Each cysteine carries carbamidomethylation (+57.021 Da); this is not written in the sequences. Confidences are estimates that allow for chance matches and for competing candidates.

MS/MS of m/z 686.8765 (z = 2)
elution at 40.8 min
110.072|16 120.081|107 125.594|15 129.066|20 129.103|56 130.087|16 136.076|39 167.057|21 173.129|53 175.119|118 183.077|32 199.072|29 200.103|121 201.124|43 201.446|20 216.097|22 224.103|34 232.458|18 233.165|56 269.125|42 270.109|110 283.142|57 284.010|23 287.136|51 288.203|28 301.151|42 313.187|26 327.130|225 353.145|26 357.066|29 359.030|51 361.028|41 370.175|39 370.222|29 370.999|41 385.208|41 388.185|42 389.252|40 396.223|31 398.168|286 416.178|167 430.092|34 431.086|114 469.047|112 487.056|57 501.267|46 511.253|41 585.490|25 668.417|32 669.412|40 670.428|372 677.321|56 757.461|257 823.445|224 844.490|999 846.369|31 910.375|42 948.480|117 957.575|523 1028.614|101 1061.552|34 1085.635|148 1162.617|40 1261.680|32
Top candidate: ESAGAISSPALTLR (very strong, 99%)
PTMs: none; Formula: C58H101N17O21; Matched intensity: 67%; Taxon: Homo sapiens
Annotated peaks:
110.072|16(unknown) 120.081|107(unknown) 125.594|15(unknown) 129.066|20(internal-AG) 129.103|56(unknown) 130.087|16(unknown) 136.076|39(unknown) 167.057|21(unknown) 173.129|53(internal-IS-CO) 175.119|118(y1) 183.077|32(unknown) 199.072|29(b2-H2O) 200.103|121(internal-AGA) 201.124|43(internal-IS) 201.446|20(unknown) 216.097|22(internal-SAG) 224.103|34(unknown) 232.458|18(unknown) 233.165|56(unknown) 269.125|42(unknown) 270.109|110(b3-H2O) 283.142|57(unknown) 284.010|23(unknown) 287.136|51(internal-SAGA) 288.203|28(y2) 301.151|42(unknown) 313.187|26(internal-AGAI) 327.130|225(b4-H2O) 353.145|26(unknown) 357.066|29(unknown) 359.030|51(unknown) 361.028|41(unknown) 370.175|39(unknown) 370.222|29(unknown) 370.999|41(unknown) 385.208|41(internal-ISSP) 388.185|42(a5) 389.252|40(y3) 396.223|31(unknown) 398.168|286(b5-H2O) 416.178|167(b5) 430.092|34(unknown) 431.086|114(unknown) 469.047|112(unknown) 487.056|57(unknown) 501.267|46(unknown) 511.253|41(b6-H2O) 585.490|25(unknown) 668.417|32(unknown) 669.412|40(unknown) 670.428|372(y6) 677.321|56(unknown) 757.461|257(y7) 823.445|224(unknown) 844.490|999(y8) 846.369|31(unknown) 910.375|42(unknown) 948.480|117(unknown) 957.575|523(y9) 1028.614|101(y10) 1061.552|34(unknown) 1085.635|148(y11) 1162.617|40(unknown) 1261.680|32(unknown)

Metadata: Species: Homo sapiens. How were the ions fragmented? By HCD.